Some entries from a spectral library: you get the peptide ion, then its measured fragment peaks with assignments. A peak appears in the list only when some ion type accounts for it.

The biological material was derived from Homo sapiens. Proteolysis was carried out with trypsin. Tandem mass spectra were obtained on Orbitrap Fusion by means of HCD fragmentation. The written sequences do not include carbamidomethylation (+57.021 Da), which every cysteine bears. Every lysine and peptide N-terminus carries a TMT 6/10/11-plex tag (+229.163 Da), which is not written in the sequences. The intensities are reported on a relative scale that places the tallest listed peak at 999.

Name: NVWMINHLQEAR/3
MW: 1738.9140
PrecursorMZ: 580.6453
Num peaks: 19
158.093 180 y1-17
159.091 396 immonium W
175.119 999 y1
230.170 549 whole tag
246.155 338 y2
415.287 181 a2
433.219 255 y10^3
443.281 681 b2
503.256 330 y4
601.366 80 a3
616.342 392 y5
629.360 632 b3
732.403 114 a4
753.397 185 y6
760.397 713 b4
867.445 224 y7
873.480 340 b5
980.528 82 y8
987.529 205 b6
Reliability: 99%